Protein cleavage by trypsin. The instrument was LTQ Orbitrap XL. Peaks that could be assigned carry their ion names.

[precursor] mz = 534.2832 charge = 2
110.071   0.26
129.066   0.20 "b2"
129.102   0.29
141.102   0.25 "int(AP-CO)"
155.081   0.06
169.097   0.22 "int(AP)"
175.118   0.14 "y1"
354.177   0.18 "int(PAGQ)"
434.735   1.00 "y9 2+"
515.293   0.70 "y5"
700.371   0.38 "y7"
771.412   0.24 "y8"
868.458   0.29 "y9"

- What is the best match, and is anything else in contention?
  1) GAAPAGQPAATR	99%

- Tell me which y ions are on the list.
  y1, y5, y7, y8 and y9.